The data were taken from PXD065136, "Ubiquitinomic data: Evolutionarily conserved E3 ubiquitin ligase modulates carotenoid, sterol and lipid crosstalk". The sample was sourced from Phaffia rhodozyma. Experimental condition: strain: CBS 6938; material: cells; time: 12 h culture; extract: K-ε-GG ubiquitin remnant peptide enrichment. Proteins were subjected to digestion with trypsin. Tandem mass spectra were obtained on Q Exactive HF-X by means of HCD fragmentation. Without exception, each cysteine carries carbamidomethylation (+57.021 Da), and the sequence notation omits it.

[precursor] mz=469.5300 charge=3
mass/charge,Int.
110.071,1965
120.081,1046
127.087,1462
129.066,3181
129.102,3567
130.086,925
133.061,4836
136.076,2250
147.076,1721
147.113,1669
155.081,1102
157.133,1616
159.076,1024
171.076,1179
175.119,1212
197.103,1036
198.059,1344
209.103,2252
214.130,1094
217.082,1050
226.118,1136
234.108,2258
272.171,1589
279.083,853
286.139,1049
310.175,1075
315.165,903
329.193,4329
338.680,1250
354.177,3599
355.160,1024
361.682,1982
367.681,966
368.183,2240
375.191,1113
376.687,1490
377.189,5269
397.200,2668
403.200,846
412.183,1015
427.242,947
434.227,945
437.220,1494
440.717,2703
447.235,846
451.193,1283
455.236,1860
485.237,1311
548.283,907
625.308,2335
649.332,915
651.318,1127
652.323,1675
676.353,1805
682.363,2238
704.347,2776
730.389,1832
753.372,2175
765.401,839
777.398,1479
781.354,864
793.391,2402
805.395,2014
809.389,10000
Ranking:
* MM(+15.99)M(+15.99)TSGSTTHYK 55%
* M(+15.99)MM(+15.99)TSGSTTHYK 45%
The site of the modification is ambiguous.
From protein: ADP/ATP translocase (A0A0F7SX68)
Observed mass: 1405.568 Da
Fragment annotation, taking the likeliest candidate: 129.102 -> y1-H2O, 440.717 -> y8^2, 397.200 -> y7^2, 793.391 -> y7, 136.076 -> Y immonium, 110.071 -> H immonium, 147.076 -> y2-NH3^2, 147.113 -> y1, 310.175 -> y2, 130.086 -> y1-NH3, 649.332 -> y5, 548.283 -> y4, 279.083 -> b2, 447.235 -> y3